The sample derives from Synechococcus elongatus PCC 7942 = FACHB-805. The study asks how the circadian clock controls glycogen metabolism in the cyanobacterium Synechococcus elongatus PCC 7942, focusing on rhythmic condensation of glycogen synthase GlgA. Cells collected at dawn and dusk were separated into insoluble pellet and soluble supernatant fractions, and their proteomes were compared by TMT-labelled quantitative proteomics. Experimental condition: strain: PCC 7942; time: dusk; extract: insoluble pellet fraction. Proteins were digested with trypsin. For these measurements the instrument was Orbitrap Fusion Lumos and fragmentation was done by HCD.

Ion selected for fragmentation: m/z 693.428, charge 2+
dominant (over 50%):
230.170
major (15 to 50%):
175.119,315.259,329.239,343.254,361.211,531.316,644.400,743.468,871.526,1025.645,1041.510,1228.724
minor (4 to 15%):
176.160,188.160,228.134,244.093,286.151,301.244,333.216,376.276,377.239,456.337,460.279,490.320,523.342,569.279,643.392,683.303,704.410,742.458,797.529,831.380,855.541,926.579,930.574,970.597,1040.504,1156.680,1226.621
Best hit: (tmt)-MVAIVQVLQR 99%
Modified residues: a TMT 6/10/11-plex tag on the N-terminus
Chemical formula: C59[13C]4H113N16[15N]O15S
Share of listed intensity explained: 54%
Source protein: Acetolactate synthase small subunit (Synpcc7942_2434, Q31KF5)
Species: Synechococcus elongatus
Observed mass: 1384.841 Da
Ions assigned: 175.12 = y1, 230.17 = intact tag, 286.15 = y2-NH3, 333.22 = a1, 361.21 = b1, 460.28 = b2, 531.32 = b3, 643.39 = y5, 644.40 = b4, 742.46 = y6, 743.47 = b5, 855.54 = y7, 871.53 = b6, 926.58 = y8, 970.60 = b7, 1025.65 = y9